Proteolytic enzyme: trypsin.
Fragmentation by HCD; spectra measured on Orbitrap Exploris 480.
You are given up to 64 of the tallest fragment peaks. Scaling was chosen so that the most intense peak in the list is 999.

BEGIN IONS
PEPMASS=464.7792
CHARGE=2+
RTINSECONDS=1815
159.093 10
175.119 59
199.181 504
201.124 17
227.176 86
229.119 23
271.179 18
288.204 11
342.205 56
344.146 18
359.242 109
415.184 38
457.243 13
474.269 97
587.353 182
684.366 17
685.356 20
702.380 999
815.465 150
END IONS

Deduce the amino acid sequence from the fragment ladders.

Precursor neutral mass is 927.544 Da (m/z 464.7792, charge state 2+).

The y series goes from the C-terminus, and its starting value is water plus a proton (19.018):
y1 175.119: +156.101 = R
y2 288.204: +113.085 = L/I
y3 359.242: +71.038 = A
y4 474.269: +115.027 = D
y5 587.353: +113.084 = L/I
y6 702.380: +115.027 = D
y7 815.465: +113.085 = L/I
Step from the last y ion to MH+: 113.09 = L/I

For the b series, read from the N-terminus and start from a proton (1.007):
b2 227.176: +226.169 = perhaps L/I + L/I
b3 342.205: +115.029 = D

Result: LIDLDAIR, 927.539 Da (calculated). Telling L from I takes more than these masses.

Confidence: 0.99
Peak identities:
702.38: y6
199.18: a2
587.35: y5
815.47: y7
359.24: y3
474.27: y4
227.18: b2
175.12: y1
342.21: b3
415.18: internal DLDA
229.12: internal ID
685.36: y6-NH3
271.18: y2-NH3
344.15: internal DLD
684.37: y6-H2O
201.12: internal ID-CO
457.24: y4-NH3
288.20: y2